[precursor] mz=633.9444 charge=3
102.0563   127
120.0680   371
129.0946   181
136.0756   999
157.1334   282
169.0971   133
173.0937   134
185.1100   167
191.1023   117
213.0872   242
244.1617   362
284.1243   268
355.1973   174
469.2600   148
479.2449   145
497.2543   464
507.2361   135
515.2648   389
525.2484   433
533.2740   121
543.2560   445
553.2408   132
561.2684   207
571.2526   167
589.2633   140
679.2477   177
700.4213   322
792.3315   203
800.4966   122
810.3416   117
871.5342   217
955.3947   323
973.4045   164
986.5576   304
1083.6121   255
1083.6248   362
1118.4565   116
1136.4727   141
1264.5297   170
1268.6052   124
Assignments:
191.1023: y(2) +AT
810.3416: b(6)
973.4045: b(7) +Y
1136.4727: b(8) +Y
1264.5297: b(9) +Q
173.0937: y(2)-H2O
679.2477: b(5)-H2O
792.3315: b(6)-H2O
955.3947: b(7)-H2O
1118.4565: b(8)-H2O
102.0563: a(1)
136.0756: Imm-Y
Suggested sequence: EEDWHLYYQYNPAAT, 0.90
PTMs: none
Monoisotopic mass: 1898.8111 Da
Mass error: +0.1 ppm
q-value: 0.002
Measured neutral mass: 1898.811 Da
Specificity: one end was not made by the enzyme
Order not fixed by the main ion series: E1-L6, Y10-A13, A14-T15

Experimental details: Digestion protease: trypsin.